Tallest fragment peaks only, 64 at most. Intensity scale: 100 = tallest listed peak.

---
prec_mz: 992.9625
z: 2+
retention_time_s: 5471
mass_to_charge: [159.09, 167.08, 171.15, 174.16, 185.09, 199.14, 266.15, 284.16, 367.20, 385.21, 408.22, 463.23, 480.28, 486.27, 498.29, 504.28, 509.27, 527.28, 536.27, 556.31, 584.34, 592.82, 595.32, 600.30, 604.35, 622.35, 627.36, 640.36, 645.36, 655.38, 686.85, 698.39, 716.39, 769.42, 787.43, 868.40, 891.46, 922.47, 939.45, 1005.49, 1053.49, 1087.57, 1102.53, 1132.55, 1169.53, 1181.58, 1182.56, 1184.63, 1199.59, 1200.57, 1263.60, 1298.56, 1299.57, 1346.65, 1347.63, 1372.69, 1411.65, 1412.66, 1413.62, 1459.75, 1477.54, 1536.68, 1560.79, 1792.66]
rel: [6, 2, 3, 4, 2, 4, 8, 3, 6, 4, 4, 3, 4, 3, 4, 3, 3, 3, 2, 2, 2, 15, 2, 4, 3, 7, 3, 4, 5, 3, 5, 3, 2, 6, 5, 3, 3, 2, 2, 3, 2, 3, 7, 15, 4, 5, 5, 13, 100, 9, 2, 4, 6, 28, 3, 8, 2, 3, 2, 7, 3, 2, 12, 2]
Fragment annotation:
y4 463.23
y10 1132.55
y14 1536.68
b2 +VV 199.14
a2 171.15
Assignment: VVYSGDTMPC[Carbamidomethyl]EALVQMGK [very likely, 90%]
Modifications: carbamidomethylation on C10; Formula: C84H137N21O28S3; Calculated mass: 1983.9104 Da; Precursor mass error: +0.0 ppm; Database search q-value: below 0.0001; Protein: Zinc phosphodiesterase ELAC protein 2 (Elac2, A0A9J7GFK2); Location: 664-681; Neutral mass: 1983.910 Da

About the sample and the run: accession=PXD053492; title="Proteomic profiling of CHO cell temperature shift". The sample was obtained from Cricetulus griseus. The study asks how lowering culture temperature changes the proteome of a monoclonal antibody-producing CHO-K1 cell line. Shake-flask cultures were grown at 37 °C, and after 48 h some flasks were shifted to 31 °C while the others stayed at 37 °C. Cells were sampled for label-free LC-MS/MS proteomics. The sample: strain: CHO-K1 (monoclonal antibody producing); material: cells; medium: SFM-II; treatment: temperature shift to 31 °C. Peptides were generated by digestion with trypsin. Acquisition: HCD on Orbitrap Eclipse.